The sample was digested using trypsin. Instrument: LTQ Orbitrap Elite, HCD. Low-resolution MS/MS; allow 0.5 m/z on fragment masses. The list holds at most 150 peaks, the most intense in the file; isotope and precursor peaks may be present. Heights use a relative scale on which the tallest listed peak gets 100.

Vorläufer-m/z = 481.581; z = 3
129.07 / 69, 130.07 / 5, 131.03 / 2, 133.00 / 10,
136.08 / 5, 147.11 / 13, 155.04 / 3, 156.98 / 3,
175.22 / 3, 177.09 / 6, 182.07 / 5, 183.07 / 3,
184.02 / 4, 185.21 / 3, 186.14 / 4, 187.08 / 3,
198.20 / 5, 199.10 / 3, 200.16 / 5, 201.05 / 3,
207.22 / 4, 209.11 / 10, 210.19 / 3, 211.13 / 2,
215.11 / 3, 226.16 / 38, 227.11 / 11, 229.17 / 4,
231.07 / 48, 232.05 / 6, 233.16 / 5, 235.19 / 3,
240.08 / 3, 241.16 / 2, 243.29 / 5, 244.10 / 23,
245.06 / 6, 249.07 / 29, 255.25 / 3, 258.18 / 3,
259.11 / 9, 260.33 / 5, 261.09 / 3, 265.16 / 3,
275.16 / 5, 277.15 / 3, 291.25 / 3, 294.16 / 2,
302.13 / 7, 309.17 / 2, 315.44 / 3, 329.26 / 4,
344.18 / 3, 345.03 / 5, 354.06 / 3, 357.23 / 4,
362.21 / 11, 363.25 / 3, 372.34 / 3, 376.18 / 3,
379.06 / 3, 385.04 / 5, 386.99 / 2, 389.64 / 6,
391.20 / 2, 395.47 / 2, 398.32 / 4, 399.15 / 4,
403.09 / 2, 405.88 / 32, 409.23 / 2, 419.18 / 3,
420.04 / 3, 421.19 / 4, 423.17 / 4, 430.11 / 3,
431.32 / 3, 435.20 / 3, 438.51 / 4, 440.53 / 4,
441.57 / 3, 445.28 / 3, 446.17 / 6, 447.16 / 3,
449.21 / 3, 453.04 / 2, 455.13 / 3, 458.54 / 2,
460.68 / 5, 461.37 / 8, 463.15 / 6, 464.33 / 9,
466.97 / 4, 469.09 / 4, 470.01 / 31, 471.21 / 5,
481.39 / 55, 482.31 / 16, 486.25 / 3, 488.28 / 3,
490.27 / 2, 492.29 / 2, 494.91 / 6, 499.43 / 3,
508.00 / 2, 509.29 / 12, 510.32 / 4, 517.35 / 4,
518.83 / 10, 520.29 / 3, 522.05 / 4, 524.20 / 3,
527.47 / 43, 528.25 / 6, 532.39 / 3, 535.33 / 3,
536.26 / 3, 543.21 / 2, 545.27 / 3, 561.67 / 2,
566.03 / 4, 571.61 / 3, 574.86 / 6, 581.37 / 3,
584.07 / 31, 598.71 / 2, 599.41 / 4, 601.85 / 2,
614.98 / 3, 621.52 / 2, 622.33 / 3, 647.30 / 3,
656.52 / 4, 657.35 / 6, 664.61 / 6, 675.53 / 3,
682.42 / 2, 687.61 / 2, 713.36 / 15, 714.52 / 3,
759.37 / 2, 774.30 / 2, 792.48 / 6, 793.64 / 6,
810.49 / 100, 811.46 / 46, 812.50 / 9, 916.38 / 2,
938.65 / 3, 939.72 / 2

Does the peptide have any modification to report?
The answer is no.

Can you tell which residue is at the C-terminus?
That is lysine (K).

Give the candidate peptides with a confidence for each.
EFIDKPGFFSQK
Estimated probability: 99%

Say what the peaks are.
147.11: y1
275.16: y2
362.21: y3
509.29: y4
713.36: y6
810.49: y7
405.88: y7^2+
470.01: y8^2+
527.47: y9^2+
584.07: y10^2+
277.15: b2
129.07: y1-H2O
259.11: b2-H2O
249.07: a2
363.25: y3 isotope
510.32: y4 isotope
714.52: y6 isotope
811.46: y7 isotope

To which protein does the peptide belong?
Extracellular solute-binding protein family 1 (Ccel_2112, B8I424, Ruminiclostridium cellulolyticum), residues 370 to 381.

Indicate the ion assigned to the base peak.
Ion y7 is the peak at m/z 810.49: the last 7 residues (PGFFSQK), charge 1+.

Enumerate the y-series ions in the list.
y1, y2, y3, y4, y6, y7, y8, y9 and y10.